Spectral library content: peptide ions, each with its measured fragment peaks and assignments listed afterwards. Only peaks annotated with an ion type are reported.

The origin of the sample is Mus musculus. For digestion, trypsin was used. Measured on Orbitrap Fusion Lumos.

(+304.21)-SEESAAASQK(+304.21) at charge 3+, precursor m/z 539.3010
BEGIN PEAKS
(101.07 | 11) [imm Q]
(102.06 | 14) [imm E]
(159.08 | 12) [SA internal]
(216.10 | 12) [SQ internal]
(281.68 | 16) [y2-NH3++]
(305.22 | 33) [cleaved tag]
(392.25 | 13) [b1]
(451.32 | 100) [y1]
(521.29 | 36) [b2]
(561.37 | 6) [y2-H2O]
(562.36 | 30) [y2-NH3]
(579.38 | 21) [y2]
(650.33 | 47) [b3]
(666.41 | 46) [y3]
(719.35 | 84) [b4-H2O]
(737.36 | 57) [b4]
(780.41 | 16) [a5]
(790.38 | 12) [b5-H2O]
(808.40 | 64) [b5]
(879.44 | 35) [b6]
END PEAKS
Chance of being right: 99%

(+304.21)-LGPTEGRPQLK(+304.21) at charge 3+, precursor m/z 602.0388
BEGIN PEAKS
(112.09 | 14) [imm R-NH3]
(305.22 | 72) [cleaved tag]
(390.31 | 46) [a1]
(418.30 | 68) [b1]
(451.32 | 100) [y1]
(475.32 | 41) [b2]
(501.82 | 27) [y6++]
(508.30 | 15) [b7++]
(564.41 | 48) [y2]
(693.91 | 29) [y10++]
(789.52 | 66) [y4]
(802.47 | 23) [b5]
(1386.82 | 27) [y10]
END PEAKS
Chance of being right: 99%

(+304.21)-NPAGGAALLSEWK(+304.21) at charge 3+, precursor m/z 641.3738
BEGIN PEAKS
(159.09 | 21) [imm W]
(305.22 | 22) [cleaved tag]
(419.26 | 42) [b1]
(451.32 | 100) [y1]
(587.35 | 21) [b3]
(637.40 | 54) [y2]
(701.39 | 75) [b5]
(766.44 | 26) [y3]
(772.43 | 26) [b6]
(843.47 | 82) [b7]
END PEAKS
Chance of being right: 99%